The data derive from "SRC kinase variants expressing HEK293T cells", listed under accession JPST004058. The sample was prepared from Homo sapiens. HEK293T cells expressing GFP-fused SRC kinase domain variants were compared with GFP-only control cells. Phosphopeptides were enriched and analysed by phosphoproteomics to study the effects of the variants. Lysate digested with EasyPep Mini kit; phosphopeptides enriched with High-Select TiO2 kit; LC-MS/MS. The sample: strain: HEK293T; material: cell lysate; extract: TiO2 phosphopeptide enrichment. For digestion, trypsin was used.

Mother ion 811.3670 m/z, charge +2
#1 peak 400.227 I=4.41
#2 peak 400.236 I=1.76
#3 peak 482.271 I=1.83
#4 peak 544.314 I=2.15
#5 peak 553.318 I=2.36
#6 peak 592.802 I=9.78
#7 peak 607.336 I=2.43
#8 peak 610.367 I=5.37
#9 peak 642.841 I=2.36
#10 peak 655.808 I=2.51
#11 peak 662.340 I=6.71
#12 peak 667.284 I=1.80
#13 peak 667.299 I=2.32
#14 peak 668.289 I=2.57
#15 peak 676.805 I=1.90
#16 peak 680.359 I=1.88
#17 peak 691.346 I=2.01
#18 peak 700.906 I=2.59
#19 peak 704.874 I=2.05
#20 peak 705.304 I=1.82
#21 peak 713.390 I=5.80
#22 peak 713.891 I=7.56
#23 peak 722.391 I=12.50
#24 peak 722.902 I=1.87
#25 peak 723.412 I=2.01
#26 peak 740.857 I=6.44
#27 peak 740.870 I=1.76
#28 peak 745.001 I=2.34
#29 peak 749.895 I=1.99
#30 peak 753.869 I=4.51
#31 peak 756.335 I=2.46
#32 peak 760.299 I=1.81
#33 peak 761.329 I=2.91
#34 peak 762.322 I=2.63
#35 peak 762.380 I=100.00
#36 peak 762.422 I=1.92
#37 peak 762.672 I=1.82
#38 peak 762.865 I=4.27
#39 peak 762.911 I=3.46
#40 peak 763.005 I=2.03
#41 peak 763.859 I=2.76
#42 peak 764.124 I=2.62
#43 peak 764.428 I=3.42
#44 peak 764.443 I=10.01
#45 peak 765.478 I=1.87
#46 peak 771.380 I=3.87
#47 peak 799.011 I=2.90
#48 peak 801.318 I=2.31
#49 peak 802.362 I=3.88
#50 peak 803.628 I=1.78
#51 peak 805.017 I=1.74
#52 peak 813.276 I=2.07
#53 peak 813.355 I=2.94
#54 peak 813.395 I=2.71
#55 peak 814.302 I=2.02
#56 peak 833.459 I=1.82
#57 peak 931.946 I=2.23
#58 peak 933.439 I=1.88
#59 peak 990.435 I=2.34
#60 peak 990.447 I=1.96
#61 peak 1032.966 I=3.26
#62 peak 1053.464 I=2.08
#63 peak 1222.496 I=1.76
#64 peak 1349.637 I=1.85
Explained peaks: 400.227 -> y4+, 610.367 -> y6+ +PL, 764.443 -> y8+ +PG, 592.802 -> y11++ +PRS(+79.97), 1222.496 -> b12+, 833.459 -> y9-H3PO4+, 667.299 -> y12-H2O++, 691.346 -> y14-H3PO4++, 760.299 -> b8-H3PO4+, 1349.637 -> b15-H3PO4+, 762.380 -> prec-H3PO4++, 802.362 -> prec-H2O++
First choice: AAAGS(+79.97)PRS(+79.97)PGPLPGAR
Confidence in the match: very likely
Modifications: phosphorylation on S5 and phosphorylation on S8 | Monoisotopic mass: 1620.7175 Da | Matched intensity: 49% | From protein: Insulin gene enhancer protein ISL-2 (ISL2, Q96A47) | Location: 150-165 | Organism: Homo sapiens | Neutral mass: 1620.719 Da